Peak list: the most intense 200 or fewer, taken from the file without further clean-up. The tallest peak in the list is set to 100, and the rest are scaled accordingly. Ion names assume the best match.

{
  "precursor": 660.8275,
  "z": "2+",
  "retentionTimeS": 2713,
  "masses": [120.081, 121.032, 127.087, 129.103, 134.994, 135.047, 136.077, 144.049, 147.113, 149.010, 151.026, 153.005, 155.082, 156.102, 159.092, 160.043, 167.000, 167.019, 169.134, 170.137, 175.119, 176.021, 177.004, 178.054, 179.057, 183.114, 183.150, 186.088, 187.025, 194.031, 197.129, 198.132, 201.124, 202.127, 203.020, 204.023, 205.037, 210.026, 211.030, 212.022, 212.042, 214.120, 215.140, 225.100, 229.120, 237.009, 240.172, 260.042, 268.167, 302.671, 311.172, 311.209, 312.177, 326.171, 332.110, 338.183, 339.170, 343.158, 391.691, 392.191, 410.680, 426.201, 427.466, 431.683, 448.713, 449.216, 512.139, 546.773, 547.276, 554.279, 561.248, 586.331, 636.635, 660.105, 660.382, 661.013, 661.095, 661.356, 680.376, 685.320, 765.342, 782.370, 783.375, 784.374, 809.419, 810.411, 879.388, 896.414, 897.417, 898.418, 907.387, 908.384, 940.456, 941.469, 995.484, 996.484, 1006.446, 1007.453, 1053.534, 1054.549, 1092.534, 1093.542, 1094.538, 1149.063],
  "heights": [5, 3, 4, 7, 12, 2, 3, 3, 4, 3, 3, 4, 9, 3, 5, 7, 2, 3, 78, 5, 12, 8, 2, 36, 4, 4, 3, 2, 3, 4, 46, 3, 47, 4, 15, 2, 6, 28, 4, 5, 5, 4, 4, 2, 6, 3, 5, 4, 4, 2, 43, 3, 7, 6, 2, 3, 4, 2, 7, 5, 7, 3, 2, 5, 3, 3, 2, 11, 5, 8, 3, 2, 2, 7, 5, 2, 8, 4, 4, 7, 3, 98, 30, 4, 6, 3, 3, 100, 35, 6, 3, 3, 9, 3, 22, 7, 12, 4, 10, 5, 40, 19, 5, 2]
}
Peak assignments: 175.119 [y1 +R] | 338.183 [y2 +Y] | 554.279 [y4 +CI] | 685.320 [y5 +M] | 343.158 [y5^2] | 782.370 [y6 +P] | 391.691 [y6^2] | 896.414 [y7 +N] | 448.713 [y7^2] | 995.484 [y8 +V] | 1092.534 [y9 +P] | 546.773 [y9^2] | 229.120 [b2 +DI] | 326.171 [b3 +P] | 765.342 [y6-NH3] | 879.388 [y7-NH3] | 201.124 [a2] | 169.134 [int. PV-CO] | 197.129 [int. PV] | 214.120 [int. VN] | 311.172 [int. PVN] | 332.110 [int. PMC] | 136.077 [Y immonium] | 170.137 [int. PV-CO iso1] | 198.132 [int. PV iso1] | 202.127 [a2 iso1] | 312.177 [int. PVN iso1] | 392.191 [y6^2 iso1] | 449.216 [y7^2 iso1] | 547.276 [y9^2 iso1] | 783.375 [y6 iso1] | 784.374 [y6 iso2] | 897.417 [y7 iso1] | 898.418 [y7 iso2] | 996.484 [y8 iso1] | 1093.542 [y9 iso1] | 1094.538 [y9 iso2]
Match: DIPVNPMCIYR
ID confidence: 99%
PTMs: none; Mass error: +2.9 ppm; Explained intensity: 66%; Bonds covered: 8 of 10; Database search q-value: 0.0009; Taxon: Bos taurus; Order not shown by the fragments: D1-I2, C8-I9

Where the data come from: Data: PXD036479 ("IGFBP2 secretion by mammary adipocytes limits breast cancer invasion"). The sample was taken from Homo sapiens. Sample conditions: material: conditioned medium; extract: GFP-trap immunoprecipitation after DTBP cross-linking. The protease here was trypsin. Instrument: Q Exactive HF; fragmentation: HCD.